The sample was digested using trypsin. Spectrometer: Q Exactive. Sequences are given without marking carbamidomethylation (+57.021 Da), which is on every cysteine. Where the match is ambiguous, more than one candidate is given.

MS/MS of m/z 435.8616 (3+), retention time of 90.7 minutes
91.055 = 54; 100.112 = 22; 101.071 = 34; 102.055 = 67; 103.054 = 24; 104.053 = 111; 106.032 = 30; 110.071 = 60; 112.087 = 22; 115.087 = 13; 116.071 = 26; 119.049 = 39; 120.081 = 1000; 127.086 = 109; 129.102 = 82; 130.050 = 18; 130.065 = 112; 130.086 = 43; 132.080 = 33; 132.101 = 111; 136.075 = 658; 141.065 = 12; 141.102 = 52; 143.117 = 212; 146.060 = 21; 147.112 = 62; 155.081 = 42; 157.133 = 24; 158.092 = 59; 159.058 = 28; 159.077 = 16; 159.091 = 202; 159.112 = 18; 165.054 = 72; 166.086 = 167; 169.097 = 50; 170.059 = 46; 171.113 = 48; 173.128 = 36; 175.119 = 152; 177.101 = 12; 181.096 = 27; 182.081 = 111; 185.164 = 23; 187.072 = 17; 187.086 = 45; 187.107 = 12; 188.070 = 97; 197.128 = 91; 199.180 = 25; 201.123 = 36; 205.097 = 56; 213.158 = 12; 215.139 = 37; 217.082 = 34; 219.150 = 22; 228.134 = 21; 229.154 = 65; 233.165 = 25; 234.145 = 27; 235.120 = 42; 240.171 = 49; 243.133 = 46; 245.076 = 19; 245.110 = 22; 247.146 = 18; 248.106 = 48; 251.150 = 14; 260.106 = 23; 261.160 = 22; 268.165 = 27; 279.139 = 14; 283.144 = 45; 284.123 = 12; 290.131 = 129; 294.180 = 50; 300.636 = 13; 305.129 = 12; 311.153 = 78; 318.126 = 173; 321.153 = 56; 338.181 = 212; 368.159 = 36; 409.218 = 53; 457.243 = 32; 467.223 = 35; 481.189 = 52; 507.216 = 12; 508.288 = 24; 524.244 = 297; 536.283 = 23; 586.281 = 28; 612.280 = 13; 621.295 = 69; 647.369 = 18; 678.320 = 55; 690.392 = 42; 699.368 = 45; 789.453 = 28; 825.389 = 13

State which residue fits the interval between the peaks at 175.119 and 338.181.
Observed 163.062, residue mass 163.063, matched to tyrosine (Y).

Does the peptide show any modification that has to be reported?
No modifications to list.

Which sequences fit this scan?
MWYFGPGEYR
Confidence: high, 99%

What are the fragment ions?
175.119 = y1; 338.181 = y2; 467.223 = y3; 524.244 = y4; 621.295 = y5; 311.153 = y5(2+); 678.320 = y6; 825.389 = y7; 318.126 = b2; 481.189 = b3; 158.092 = y1-17; 321.153 = y2-17; 507.216 = y4-17; 290.131 = a2; 127.086 = int(GP-28); 155.081 = int(GP); 159.077 = int(GE-28); 177.101 = int(FG-28); 187.072 = int(GE); 205.097 = int(FG); 284.123 = int(PGE); 368.159 = int(YFG); 102.055 = immonium E; 104.053 = immonium M; 112.087 = immonium R-17; 120.081 = immonium F; 136.075 = immonium Y; 159.091 = immonium W